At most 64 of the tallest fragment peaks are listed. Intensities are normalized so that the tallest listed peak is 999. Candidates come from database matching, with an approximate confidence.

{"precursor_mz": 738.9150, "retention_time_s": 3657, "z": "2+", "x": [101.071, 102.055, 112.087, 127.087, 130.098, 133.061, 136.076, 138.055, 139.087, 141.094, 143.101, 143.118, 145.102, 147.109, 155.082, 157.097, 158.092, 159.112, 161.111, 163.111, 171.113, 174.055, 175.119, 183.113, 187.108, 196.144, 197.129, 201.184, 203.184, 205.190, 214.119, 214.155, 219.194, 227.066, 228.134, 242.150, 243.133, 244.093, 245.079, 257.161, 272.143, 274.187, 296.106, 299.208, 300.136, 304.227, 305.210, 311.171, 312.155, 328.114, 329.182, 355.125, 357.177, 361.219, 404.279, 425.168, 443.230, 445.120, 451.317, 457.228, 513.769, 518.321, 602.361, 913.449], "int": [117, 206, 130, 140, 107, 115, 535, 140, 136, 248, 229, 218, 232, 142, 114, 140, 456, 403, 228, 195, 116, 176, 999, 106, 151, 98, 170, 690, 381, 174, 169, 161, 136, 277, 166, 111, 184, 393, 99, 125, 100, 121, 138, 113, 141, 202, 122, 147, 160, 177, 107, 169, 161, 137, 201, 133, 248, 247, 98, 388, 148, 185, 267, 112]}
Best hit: [iTRAQ8plex]-VGGLEDQLSVR
Estimated confidence: 99%
Other candidates: none
Modified residues: an iTRAQ 8-plex tag on the N-terminus | Molecular formula: C56[13C]7H109N18[15N]O21 | Intensity explained: 23% | Protein match: Cytokine receptor-like factor 1 (Crlf1, D3ZIV9) | Location: 249-259
Peak identities: 175.12 = y1+, 158.09 = y1-NH3+, 602.36 = y5+, 102.06 = immonium E, 404.28 = b1+, 518.32 = b3+, 361.22 = y3+, 112.09 = immonium R-NH3, 257.16 = y2-NH3+, 305.21 = whole tag, 274.19 = y2+, 101.07 = immonium Q

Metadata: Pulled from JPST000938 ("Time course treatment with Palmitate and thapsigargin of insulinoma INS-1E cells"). The sample was obtained from Rattus rattus. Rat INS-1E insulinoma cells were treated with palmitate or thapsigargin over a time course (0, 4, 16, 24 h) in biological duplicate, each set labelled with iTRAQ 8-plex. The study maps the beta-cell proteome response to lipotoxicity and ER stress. The sample: material: INS-1E insulinoma cells; strain: INS-1E. Peptides were produced with trypsin as the protease. The peptide ions were fragmented by HCD; the mass spectrometer was LTQ Orbitrap Velos.